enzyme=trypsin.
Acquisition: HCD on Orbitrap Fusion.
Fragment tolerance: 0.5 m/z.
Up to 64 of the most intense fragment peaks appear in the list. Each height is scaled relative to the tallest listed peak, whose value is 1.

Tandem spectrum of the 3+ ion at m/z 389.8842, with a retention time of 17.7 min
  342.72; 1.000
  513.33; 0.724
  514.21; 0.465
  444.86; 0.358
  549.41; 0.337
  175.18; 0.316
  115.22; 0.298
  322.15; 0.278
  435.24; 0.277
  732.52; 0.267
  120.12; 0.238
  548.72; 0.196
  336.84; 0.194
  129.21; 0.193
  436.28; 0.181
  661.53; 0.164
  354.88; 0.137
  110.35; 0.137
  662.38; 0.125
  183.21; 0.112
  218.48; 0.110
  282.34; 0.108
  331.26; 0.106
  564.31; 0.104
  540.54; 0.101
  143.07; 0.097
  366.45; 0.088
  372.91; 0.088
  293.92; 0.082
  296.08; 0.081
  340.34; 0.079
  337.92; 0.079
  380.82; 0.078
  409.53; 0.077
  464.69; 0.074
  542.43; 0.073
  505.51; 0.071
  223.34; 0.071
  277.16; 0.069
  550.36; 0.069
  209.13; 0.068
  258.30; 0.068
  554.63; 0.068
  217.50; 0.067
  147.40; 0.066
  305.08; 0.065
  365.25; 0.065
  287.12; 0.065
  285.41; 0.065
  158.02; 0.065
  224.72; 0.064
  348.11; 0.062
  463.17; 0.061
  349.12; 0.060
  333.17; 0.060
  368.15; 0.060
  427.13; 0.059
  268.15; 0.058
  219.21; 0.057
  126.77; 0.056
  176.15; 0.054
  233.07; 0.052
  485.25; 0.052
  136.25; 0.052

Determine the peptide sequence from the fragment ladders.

Converting the precursor at m/z 389.8842 (3+) to neutral mass gives 1166.631 Da.

y series read C-terminus first; origin at water plus a proton (19.018):
y1 175.18: +156.16 = R
y2 322.15: +146.97 = F
y3 435.24: +113.09 = L/I
y4 564.31: +129.07 = E
y5 661.53: +97.22 = P
y6 732.52: +70.99 = A
Delta (MH+ - last y): 435.12 = an unread stretch

The steps fix [gap 435.12]APELFR, where a mass stands for residues that they leave open. L is written for L/I.

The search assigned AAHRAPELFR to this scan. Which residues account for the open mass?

AAHR weighs 435.234, for the gap of 435.12.
The whole peptide comes to 1166.631 Da, against 1166.631 measured.

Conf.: secure
Fragment annotation: y1+ = 175.18; y2+ = 322.15; y3+ = 435.24; y4+ = 564.31; y5+ = 661.53; y5++ = 331.26; y6+ = 732.52; y7++ = 444.86; y8++ = 513.33; y8+++ = 342.72; y9++ = 548.72; b2+ = 143.07; b6-H2O++ = 293.92; a2+ = 115.22; y3++ or b4++ = 218.48; y9+++ or y6++ = 366.45; immonium H = 110.35; immonium F = 120.12